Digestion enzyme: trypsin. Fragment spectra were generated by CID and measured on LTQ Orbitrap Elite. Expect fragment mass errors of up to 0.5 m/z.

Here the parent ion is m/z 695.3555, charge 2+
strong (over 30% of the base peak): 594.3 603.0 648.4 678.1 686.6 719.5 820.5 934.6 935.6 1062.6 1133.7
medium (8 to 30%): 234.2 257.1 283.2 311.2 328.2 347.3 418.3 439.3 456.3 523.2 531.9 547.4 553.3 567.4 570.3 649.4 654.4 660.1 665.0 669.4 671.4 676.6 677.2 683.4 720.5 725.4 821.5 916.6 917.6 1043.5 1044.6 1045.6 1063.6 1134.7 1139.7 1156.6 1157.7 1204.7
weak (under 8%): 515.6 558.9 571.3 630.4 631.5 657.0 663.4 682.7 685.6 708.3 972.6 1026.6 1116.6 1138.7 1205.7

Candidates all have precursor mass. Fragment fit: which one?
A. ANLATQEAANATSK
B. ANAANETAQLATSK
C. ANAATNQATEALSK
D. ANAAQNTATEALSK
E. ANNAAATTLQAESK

Choice D (ANAAQNTATEALSK).

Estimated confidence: 99%
Annotated peaks:
- y2 +SK, 234.2
- y3 +L, 347.3
- y4 +A, 418.3
- y5 +E, 547.4
- y6 +T, 648.4
- y7 +A, 719.5
- y8 +T, 820.5
- y9 +N, 934.6
- y10 +Q, 1062.6
- y10^2, 531.9
- y11 +A, 1133.7
- y11^2, 567.4
- y12 +A, 1204.7
- y12^2, 603.0
- y13^2 +N, 660.1
- b3 +ANA, 257.1
- b4 +A, 328.2
- b5 +Q, 456.3
- b6 +N, 570.3
- b7 +T, 671.4
- b10 +ATE, 972.6
- b11 +A, 1043.5
- b12 +L, 1156.6
- y6-H2O, 630.4
- y6-NH3, 631.5
- y9-H2O, 916.6
- y10-H2O, 1044.6
- y10-NH3, 1045.6
- y11-NH3, 1116.6
- b4-NH3, 311.2
- b5-NH3, 439.3
- b6-NH3, 553.3
- b7-NH3, 654.4
- b8-NH3, 725.4
- b11-NH3, 1026.6
- b12-H2O, 1138.7
- b12-NH3, 1139.7
- parent-H2O^2, 686.6
- b6 13C, 571.3
- y6 13C, 649.4
- y7 13C, 720.5
- y8 13C, 821.5
- y9 13C, 935.6
- y10 13C, 1063.6
- y11 13C, 1134.7
- b12 13C, 1157.7
- y12 13C, 1205.7